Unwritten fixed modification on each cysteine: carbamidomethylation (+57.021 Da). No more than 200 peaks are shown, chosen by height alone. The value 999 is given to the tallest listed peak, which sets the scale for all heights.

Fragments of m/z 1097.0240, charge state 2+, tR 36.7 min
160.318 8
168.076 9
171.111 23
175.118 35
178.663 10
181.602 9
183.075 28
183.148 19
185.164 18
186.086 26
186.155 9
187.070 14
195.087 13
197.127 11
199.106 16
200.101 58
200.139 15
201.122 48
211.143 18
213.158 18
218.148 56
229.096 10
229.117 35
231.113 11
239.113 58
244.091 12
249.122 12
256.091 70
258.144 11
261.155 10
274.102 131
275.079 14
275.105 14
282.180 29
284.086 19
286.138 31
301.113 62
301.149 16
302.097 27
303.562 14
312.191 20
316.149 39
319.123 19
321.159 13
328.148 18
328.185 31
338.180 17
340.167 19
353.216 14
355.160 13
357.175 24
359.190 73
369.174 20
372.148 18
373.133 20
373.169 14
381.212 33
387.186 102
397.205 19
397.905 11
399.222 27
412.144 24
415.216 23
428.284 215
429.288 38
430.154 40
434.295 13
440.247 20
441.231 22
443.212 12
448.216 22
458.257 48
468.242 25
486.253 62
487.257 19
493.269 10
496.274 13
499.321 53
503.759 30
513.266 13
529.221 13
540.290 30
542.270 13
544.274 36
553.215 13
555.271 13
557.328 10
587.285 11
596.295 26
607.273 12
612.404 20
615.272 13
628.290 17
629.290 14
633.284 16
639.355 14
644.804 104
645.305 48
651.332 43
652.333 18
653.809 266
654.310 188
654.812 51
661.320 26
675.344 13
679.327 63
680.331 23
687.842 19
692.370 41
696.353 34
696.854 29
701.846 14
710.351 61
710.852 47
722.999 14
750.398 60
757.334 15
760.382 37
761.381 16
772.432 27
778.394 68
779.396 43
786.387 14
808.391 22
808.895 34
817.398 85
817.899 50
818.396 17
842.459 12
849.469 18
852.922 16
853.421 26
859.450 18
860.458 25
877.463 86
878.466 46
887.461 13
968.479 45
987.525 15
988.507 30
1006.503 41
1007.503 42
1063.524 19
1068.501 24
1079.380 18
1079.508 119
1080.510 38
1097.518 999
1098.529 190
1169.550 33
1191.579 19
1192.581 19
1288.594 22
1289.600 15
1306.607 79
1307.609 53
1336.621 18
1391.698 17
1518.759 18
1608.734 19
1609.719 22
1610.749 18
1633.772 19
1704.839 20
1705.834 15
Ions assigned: 319.123 is y3+; 239.113 is b2+; 338.180 is b3+; 542.270 is b5+; 679.327 is b6+; 778.394 is b7+; 877.463 is b8+; 1006.503 is b9+; 1063.524 is b10+; 1191.579 is b11+; 596.295 is b11++; 1306.607 is b12+; 653.809 is b12++; 710.351 is b13++; 1518.759 is b14+; 817.398 is b15++; 852.922 is b16++; 301.113 is y3-H2O+; 302.097 is y3-NH3+; 372.148 is y4-H2O+; 373.133 is y4-NH3+; 757.334 is y8-NH3+; 661.320 is b6-H2O+; 760.382 is b7-H2O+; 859.450 is b8-H2O+; 587.285 is b11-H2O++; 1288.594 is b12-H2O+; 644.804 is b12-H2O++; 808.391 is b15-H2O++; 651.332 is a6+; 750.398 is a7+; 849.469 is a8+; 286.138 is int. VEG; 328.185 is int. VVE; 357.175 is int. QDI; 399.222 is int. IVDA; 430.154 is int. EGQD; 443.212 is int. DIVD; 645.305 is b12-H2O++ isotope; 652.333 is a6+ isotope; 654.310 is b12++ isotope; 654.812 is b12++ 2nd isotope; 680.331 is b6+ isotope; 710.852 is b13++ isotope; 761.381 is b7-H2O+ isotope; 779.396 is b7+ isotope; 808.895 is b15-H2O++ isotope; 817.899 is b15++ isotope; 818.396 is b15++ 2nd isotope; 853.421 is b16++ isotope; 878.466 is b8+ isotope; 1007.503 is b9+ isotope; 1192.581 is b11+ isotope; 1289.600 is b12-H2O+ isotope; 1307.609 is b12+ isotope
Suggested sequence: HTVFGHVVEGQDIVDAVAQGD
Match confidence: near certain, 99%
Other candidates: n/a
PTMs: none; Formula: C95H145N27O33; Calculated mass: 2192.0498 Da; Mass error: -7.5 ppm; Intensity explained: 37%; Source protein: Peptidyl-prolyl cis-trans isomerase (Fjoh_2191, A5FHU6); Location: 127-147; Protein's organism: Flavobacterium johnsoniae; Observed mass: 2192.033 Da

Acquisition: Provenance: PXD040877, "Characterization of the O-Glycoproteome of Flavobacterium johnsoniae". Organism of origin: Flavobacterium johnsoniae UW101. Peptides were generated by digestion with trypsin. Instrument used: Orbitrap Fusion Lumos.